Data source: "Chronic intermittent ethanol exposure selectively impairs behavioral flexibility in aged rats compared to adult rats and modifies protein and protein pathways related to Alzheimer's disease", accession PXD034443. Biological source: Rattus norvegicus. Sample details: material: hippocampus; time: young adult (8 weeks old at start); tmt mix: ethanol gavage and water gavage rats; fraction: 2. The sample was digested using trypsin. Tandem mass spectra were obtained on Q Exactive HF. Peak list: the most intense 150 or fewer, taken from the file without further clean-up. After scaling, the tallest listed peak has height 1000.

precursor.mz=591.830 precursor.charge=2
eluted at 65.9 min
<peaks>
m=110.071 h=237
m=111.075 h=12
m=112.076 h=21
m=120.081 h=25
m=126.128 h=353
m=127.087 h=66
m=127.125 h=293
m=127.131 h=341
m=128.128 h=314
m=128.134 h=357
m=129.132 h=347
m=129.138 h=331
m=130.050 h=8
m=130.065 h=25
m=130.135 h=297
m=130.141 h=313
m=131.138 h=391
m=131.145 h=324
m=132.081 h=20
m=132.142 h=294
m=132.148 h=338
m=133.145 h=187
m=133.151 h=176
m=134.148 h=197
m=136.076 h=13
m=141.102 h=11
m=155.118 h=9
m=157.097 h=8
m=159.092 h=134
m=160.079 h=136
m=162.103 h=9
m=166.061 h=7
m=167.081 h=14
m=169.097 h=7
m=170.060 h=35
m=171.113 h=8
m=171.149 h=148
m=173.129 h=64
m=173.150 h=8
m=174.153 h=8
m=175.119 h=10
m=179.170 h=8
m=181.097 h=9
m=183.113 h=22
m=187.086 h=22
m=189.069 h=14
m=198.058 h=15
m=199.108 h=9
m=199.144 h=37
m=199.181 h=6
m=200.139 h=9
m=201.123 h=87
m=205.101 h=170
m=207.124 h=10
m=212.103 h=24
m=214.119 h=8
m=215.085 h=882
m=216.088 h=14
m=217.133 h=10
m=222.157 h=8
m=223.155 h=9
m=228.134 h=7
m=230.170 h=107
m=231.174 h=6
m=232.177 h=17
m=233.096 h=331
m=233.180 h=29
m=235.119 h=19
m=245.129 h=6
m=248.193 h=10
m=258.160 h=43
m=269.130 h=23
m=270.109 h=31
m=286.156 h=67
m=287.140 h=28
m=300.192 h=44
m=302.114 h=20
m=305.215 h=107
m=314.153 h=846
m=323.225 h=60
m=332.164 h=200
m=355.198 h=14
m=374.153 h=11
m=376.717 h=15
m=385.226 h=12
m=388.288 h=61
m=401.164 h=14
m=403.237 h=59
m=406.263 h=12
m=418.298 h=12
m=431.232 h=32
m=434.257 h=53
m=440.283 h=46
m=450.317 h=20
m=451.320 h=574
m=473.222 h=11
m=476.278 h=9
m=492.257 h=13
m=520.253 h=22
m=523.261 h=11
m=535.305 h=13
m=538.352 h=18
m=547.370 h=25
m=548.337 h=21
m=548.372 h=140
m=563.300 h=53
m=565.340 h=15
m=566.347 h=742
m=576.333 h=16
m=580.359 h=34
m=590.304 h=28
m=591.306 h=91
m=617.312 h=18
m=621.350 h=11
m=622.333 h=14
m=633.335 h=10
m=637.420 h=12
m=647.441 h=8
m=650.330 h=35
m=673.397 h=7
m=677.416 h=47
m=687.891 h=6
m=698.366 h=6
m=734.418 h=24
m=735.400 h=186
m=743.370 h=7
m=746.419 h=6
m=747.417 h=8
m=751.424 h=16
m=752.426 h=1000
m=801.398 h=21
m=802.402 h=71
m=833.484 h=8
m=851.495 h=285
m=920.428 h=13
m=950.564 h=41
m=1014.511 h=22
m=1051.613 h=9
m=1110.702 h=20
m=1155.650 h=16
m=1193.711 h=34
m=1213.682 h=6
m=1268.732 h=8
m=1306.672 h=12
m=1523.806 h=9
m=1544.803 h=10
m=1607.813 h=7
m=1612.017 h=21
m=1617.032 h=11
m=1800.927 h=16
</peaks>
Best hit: MTVVWDK[+304.2071]
Confidence: 98%
Lower-ranked matches: none in contention
Theoretical neutral mass: 1181.6439 Da
Share of listed intensity explained: 82%
Protein: Dihydropyrimidinase-related protein 1 (Crmp1, Q62950)
Taxon: Rattus norvegicus
Observed mass: 1181.645 Da
Stretches of unproven order: none
Fragment annotation: 451.32 is y1, 566.35 is y2, 752.43 is y3, 851.50 is y4, 950.56 is y5, 1051.61 is y6, 233.10 is b2, 332.16 is b3, 431.23 is b4, 617.31 is b5, 548.34 is y2-H2O, 734.42 is y3-H2O, 735.40 is y3-NH3, 833.48 is y4-H2O, 215.09 is b2-H2O, 314.15 is b3-H2O, 205.10 is a2, 403.24 is a4, 171.15 is int(VV-CO), 173.13 is int(TV-CO), 183.11 is int(TV-H2O), 199.14 is int(VV), 201.12 is int(TV), 258.16 is int(VW-CO), 286.16 is int(VW), 300.19 is int(TVV), 302.11 is int(WD), 385.23 is int(VVW), 159.09 is immonium W, 305.22 is whole tag, 126.13 is tag reporter, 127.13 is tag reporter, 127.13 is tag reporter, 128.13 is tag reporter, 128.13 is tag reporter, 129.13 is tag reporter, 129.14 is tag reporter, 130.14 is tag reporter, 130.14 is tag reporter, 131.14 is tag reporter, 131.15 is tag reporter, 132.14 is tag reporter, 132.15 is tag reporter, 133.15 is tag reporter, 133.15 is tag reporter, 134.15 is tag reporter, 216.09 is b2-H2O iso1